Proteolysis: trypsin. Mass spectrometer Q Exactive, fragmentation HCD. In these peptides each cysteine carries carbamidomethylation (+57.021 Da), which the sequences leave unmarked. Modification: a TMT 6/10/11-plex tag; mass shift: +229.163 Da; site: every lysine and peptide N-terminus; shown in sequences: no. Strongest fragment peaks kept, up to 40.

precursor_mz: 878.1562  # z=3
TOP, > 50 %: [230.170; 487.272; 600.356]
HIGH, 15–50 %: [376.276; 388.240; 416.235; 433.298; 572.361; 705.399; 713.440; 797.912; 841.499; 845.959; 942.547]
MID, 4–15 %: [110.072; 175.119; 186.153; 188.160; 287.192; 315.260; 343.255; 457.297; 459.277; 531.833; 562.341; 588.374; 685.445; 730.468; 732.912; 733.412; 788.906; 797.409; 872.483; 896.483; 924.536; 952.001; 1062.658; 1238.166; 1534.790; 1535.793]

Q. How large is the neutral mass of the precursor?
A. 2631.447 Da, where the mass equals 3 times (m/z − 1.00728).

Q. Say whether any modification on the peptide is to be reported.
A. Yes, report methylation on E14.

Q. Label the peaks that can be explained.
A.
ion	m/z
cleaved tag	230.170
b1	287.192
y1	376.276
a2	388.240
b2	416.235
y2	433.298
a3	459.277
b3	487.272
y5 2+	531.833
y3	562.341
a4	572.361
y6 2+	588.374
b4	600.356
a5	685.445
y4	705.399
b5	713.440
y8 2+	732.912
y8 2+ isotope	733.412
b6	841.499
y10 2+	845.959
precursor-NH3 3+	872.483
y11 2+	896.483
b7-H2O	924.536
b7	942.547
y12-NH3 2+	952.001
y5	1062.658

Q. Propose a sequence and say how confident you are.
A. {"GEALLQTPECEIKE[Methyl]EGK": "90%"}

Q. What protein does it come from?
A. Titin (Ttn, A2ASS6), residues 13932 to 13948.